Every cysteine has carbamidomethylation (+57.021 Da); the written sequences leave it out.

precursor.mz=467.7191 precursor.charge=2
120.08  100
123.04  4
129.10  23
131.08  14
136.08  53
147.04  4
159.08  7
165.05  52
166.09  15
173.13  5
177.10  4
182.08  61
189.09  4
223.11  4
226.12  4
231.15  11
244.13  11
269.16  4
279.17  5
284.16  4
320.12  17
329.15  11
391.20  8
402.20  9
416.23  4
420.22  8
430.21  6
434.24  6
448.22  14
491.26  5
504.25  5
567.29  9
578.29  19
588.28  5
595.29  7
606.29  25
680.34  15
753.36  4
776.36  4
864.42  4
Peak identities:
182.08 y1
329.15 y2
776.36 y6
159.08 b2
402.20 b4
606.29 b6
753.36 b7
269.16 b3-18
588.28 b6-18
131.08 a2
578.29 a6
244.13 internal KD
320.12 internal DGF
448.22 internal KDGF
120.08 imm F
136.08 imm Y
Shortlist:
* SAKDGFFY (0.98)
PTMs: none; Calculated monoisotopic mass: 933.4232 Da; Mass error: +0.4 ppm; Intensity explained: 62%; Source protein: Sun domain-containing protein 1 (sun-1, Q20924); Position in protein: 292-299; Species: Caenorhabditis elegans; Residues whose order the peaks leave open: S1-A2, K3-D4, G5-F6

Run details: Taxonomy: Caenorhabditis elegans. Sample conditions: strain: syp-4::ha(ie29); gfp::cosa-1(meIs8); genotype: HA-tagged SYP-4, GFP-tagged COSA-1; material: meiotic nuclei from germline; time: young adult (48 hours after L1); medium: peptone-enriched nematode growth medium with E. coli OP50; treatment: bait: anti-HA antibody (SYP-4::HA); extract: anti-HA immunoprecipitation, in-gel digestion. Protein cleavage by chymotrypsin.